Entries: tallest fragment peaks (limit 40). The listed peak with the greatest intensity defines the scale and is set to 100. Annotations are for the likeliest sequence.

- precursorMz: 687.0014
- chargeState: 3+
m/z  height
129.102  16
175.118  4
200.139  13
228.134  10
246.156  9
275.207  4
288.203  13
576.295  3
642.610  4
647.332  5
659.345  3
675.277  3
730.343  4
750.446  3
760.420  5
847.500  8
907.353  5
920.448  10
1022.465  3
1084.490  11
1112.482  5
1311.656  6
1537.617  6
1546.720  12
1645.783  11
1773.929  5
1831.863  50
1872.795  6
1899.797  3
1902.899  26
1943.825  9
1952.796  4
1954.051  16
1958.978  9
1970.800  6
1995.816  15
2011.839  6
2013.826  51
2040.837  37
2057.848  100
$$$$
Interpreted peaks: y2 = 275.207; y5 = 576.295; y6 = 647.332; y7 = 760.420; y8 = 920.448; y13++ = 730.343; y14 = 1546.720; y15 = 1645.783; y16 = 1831.863; y17 = 1902.899; b2 = 228.134; b9-H2O = 1022.465; a1 = 129.102; a2 = 200.139
Peptide: [Carbamidomethyl]-VAWVSHDSTVC[Carbamidomethyl]LADADKK
Posterior probability: 80%

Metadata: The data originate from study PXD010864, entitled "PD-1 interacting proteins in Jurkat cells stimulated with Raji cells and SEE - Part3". The sample originates from Homo sapiens. Sample conditions: strain: Jurkat T cells with Raji B cells; material: cell lysate; extract: Strep-Tactin affinity purification of PD-1 complexes. The peptides come from proteins digested with trypsin. Data were collected on Orbitrap Fusion Lumos. Fragments with a clear isotope pattern were recalculated as singly charged ions.